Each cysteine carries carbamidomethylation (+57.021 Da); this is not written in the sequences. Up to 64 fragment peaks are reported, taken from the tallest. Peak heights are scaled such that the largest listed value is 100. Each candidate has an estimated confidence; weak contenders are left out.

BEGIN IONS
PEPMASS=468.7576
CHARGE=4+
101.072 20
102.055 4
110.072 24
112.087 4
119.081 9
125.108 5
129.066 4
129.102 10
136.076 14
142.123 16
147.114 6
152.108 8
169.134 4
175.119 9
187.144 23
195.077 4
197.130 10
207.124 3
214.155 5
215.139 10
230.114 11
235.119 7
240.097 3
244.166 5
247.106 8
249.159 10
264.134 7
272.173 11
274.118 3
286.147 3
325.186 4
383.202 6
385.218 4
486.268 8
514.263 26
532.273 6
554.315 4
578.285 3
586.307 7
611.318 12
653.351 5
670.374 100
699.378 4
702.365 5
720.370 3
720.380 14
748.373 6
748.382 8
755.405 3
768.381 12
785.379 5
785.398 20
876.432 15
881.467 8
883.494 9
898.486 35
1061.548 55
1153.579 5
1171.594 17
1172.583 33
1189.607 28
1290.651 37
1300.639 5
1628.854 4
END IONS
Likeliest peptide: ERVEPHQLAIDRPSPK 99%
Chemical formula: C81H134N26O25 | Precursor mass error: -0.0 ppm | Explained intensity: 23% | Measured neutral mass: 1871.001 Da | Residues whose order the peaks leave open: E1-R2, A9-I10, D11-S14
Peaks accounted for:
ion	m/z
y1	147.114
y2	244.166
y6	699.378
y8	883.494
b2	286.147
b3	385.218
b4	514.263
b5	611.318
b6	748.373
b7	876.432
b14	1628.854
y1-H2O	129.102
y10-NH3 2+	554.315
a1	102.055
a4	486.268
a6	720.380
imm(Q)	101.072
imm(H)	110.072
imm(R-NH3)	112.087

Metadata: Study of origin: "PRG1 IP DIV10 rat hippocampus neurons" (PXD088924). The sample was prepared from Rattus norvegicus. Sample conditions: material: primary hippocampal neurons, immunoprecipitate; time: 10 days in vitro. Digest: trypsin. Data were collected on Q Exactive HF-X. Note that fragments of known charge are reported as if singly charged.